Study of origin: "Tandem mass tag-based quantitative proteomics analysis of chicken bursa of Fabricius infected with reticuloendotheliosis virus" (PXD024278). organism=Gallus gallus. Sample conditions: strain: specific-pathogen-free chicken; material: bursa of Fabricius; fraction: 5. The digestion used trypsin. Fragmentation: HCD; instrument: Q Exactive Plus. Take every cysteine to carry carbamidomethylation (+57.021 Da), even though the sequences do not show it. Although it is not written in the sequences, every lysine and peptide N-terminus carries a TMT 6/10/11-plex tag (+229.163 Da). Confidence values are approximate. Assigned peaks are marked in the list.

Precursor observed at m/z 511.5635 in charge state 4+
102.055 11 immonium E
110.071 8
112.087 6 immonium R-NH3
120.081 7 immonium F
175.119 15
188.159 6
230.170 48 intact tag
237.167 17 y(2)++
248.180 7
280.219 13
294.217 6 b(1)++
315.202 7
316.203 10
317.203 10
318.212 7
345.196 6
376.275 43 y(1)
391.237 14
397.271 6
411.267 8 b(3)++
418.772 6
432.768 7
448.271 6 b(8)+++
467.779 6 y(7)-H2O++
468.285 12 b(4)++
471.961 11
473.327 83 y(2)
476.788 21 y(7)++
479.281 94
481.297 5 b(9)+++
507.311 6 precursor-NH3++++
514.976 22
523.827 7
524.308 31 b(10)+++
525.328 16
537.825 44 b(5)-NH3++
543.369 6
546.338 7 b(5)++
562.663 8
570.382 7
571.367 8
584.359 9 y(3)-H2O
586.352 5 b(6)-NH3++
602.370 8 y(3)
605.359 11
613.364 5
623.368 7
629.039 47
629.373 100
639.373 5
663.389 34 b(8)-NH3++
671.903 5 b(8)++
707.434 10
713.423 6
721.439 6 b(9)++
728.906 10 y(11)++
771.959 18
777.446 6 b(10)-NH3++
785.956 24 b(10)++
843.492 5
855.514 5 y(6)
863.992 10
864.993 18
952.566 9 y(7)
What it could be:
#1 KSFNRPPGVEPK, 0.99
PTMs: only the fixed ones
Formula: C85[13C]12H158N21[15N]3O23
Theoretical neutral mass: 2042.2245 Da
Error: +0.2 ppm
Explained intensity: 48%
Cleavages seen: 9 of 11
Protein match: Tyrosine-protein kinase SYK (SYK, F1N9Y5)
Location: 104-115
Order not shown by the fragments: S2-F3, P7-G8